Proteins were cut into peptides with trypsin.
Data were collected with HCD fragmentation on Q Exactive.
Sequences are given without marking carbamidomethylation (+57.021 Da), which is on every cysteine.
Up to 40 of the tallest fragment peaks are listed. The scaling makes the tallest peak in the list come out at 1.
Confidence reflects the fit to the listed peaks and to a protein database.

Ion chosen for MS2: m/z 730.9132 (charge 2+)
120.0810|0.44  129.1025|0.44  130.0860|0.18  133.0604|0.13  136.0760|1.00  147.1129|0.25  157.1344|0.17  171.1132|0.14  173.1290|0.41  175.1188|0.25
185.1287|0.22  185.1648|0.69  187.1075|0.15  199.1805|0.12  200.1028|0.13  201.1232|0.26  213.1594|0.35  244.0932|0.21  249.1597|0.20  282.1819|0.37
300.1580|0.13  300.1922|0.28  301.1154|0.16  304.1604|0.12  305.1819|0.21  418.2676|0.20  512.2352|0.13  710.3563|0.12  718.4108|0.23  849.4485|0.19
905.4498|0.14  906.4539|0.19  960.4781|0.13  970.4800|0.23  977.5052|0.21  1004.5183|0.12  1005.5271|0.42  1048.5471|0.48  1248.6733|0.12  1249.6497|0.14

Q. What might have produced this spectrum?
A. LVSIAQMSNVLGTK (99%)

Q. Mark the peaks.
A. 129.1025 is y1-H2O, 130.0860 is y1-NH3, 147.1129 is y1, 185.1648 is a2, 213.1594 is b2, 282.1819 is b3-H2O, 300.1922 is b3, 305.1819 is y3, 418.2676 is y4, 718.4108 is y7, 849.4485 is y8, 960.4781 is y9-NH3, 977.5052 is y9, 1048.5471 is y10, 1248.6733 is y12

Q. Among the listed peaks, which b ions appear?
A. b2 and b3.

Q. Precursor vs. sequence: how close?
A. Using the theoretical m/z of 730.9107, one obtains an error of +3.4 ppm.

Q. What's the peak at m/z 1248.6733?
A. m/z 1248.6733 is labelled y12, which refers to the last 12 residues (SIAQMSNVLGTK), charge 1+.